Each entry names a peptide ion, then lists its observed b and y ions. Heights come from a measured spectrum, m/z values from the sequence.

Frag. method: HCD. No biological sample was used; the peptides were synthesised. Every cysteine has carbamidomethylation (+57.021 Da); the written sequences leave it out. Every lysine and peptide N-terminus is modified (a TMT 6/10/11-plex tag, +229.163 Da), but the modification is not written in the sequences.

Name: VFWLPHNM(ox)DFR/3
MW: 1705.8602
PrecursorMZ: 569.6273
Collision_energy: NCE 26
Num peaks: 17
175.119 36 y1
322.187 999 y2
329.239 36 b1
418.179 54 y6(2+)
466.706 454 y7(2+)
476.307 91 b2
505.295 109 b6(2+)
562.316 73 b7(2+)
584.250 18 y4
635.834 18 b8(2+)
662.386 418 b3
693.347 981 b9(2+)
698.293 145 y5
766.882 18 b10(2+)
775.470 545 b4
835.352 91 y6
932.404 236 y7

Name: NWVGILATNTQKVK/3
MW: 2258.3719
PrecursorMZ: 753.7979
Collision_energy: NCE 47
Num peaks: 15
344.213 999 b1
376.276 330 y1
475.344 160 y2
480.834 10 y4(2+)
530.292 490 b2
588.379 20 y6(2+)
629.361 230 b3
686.382 529 b4
799.466 210 b5
832.602 60 y3
912.550 60 b6
960.661 20 y4
983.588 20 b7
1175.751 10 y6
1347.836 10 y8

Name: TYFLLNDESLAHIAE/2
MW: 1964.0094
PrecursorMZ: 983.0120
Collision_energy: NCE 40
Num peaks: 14
148.060 30 y1
331.218 200 b1
469.241 60 y4
494.281 320 b2
540.278 30 y5
641.350 649 b3
754.434 999 b4
867.518 490 b5
981.561 170 b6
1096.588 250 b7
1225.630 110 b8
1312.662 140 b9
1425.746 50 b10
1496.783 50 b11

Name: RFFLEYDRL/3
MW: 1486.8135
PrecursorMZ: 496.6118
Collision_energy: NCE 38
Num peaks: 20
132.102 100 y1
193.639 290 b1(2+)
267.173 80 b2(2+)
288.203 500 y2
340.708 140 b3(2+)
348.172 20 y5(2+)
386.271 60 b1
397.250 130 b4(2+)
403.230 150 y3
461.771 569 b5(2+)
543.303 150 b6(2+)
566.293 420 y4
600.816 999 b7(2+)
680.408 30 b3
695.336 679 y5
793.492 30 b4
808.420 180 y6
922.535 60 b5
955.488 50 y7
1102.557 60 y8

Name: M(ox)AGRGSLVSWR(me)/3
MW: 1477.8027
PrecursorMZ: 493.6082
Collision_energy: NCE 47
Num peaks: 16
189.135 999 y1
281.161 80 y4(2+)
375.214 120 y2
377.206 40 b1
448.243 30 b2
462.246 480 y3
487.780 30 y8(2+)
505.264 90 b3
516.291 110 y9(2+)
551.809 370 y10(2+)
552.805 50 b9(2+)
561.314 390 y4
674.398 150 y5
761.430 100 y6
818.452 270 y7
918.503 60 b7

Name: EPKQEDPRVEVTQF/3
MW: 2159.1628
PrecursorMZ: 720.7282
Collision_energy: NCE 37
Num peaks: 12
166.086 40 y1
294.145 10 y2
359.213 130 b1
407.265 20 b3(2+)
471.295 20 b4(2+)
535.816 60 b5(2+)
593.329 999 b6(2+)
833.962 20 b10(2+)
901.486 40 y13(2+)
934.020 10 b12(2+)
975.526 569 y8
1185.652 70 b6